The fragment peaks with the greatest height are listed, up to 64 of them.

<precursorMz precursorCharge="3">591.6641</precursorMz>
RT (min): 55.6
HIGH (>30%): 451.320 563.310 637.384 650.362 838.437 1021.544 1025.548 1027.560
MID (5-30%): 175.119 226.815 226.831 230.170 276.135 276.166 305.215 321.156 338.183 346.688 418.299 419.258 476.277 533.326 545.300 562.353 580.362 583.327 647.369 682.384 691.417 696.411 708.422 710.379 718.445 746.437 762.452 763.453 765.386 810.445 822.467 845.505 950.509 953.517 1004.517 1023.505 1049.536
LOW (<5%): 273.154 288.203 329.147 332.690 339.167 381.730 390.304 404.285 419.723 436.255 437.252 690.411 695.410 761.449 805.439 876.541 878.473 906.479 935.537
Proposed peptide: [TMTpro]-NGSFQINAGEK[TMTpro] (high, 99%)
Calculated mass: 1771.9714 Da | Precursor mass error: -0.5 ppm | Taxon: Bdellovibrio bacteriovorus
Labelled peaks:
* 838.437 = b5
* 563.310 = b3
* 637.384 = y3
* 451.320 = y1
* 710.379 = b4
* 545.300 = b3-H2O
* 708.422 = y4
* 580.362 = y2
* 822.467 = y5
* 476.277 = b2
* 305.215 = tag ion
* 810.445 = a5
* 682.384 = a4
* 419.258 = b1
* 562.353 = y2-H2O
* 690.411 = y4-H2O
* 805.439 = y5-NH3
Likely also present: [TMTpro]-LDNVVYR (2+), giving y1 175.119, y2 338.183, y3 437.252, b2 533.326, b3 647.369, y5 650.362, b4 746.437, y6 765.386, b5 845.505

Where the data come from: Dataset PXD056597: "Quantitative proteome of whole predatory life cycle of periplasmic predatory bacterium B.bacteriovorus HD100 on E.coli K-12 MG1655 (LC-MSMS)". The sample under study is from Bdellovibrio bacteriovorus HD100. Protein digestion was performed with trypsin. Which instrument? Orbitrap Fusion Lumos.